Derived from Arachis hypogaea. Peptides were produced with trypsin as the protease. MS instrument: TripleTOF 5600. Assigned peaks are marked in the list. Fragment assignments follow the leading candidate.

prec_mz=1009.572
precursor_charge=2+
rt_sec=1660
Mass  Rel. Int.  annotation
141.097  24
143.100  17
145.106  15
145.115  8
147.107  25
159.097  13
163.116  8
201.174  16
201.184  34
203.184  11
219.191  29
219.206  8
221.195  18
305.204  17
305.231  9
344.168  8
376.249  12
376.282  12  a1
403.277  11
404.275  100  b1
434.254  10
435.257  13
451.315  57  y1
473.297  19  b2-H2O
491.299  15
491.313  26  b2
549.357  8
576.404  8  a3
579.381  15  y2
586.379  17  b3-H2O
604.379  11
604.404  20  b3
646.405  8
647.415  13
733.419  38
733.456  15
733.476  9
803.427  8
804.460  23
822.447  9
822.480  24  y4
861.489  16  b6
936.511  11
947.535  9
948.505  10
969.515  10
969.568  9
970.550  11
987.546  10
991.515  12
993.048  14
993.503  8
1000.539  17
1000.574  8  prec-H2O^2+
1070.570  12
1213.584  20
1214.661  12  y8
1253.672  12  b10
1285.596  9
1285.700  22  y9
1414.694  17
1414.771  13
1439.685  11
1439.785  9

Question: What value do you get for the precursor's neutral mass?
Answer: The calculation (m/z − 1.00728) × 2 returns 2017.129 Da.

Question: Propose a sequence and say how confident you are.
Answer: [iTRAQ8plex]-VSIEAGSTFGWQK[iTRAQ8plex] (prob. 99%)

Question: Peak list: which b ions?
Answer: b1, b2, b3, b6 and b10.

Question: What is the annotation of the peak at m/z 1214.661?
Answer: That's y8 at m/z 1214.661, in other words the last 8 residues (GSTFGWQK), charge 1+.

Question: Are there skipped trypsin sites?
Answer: The peptide contains none.

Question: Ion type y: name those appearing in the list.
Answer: y1, y2, y4, y8 and y9.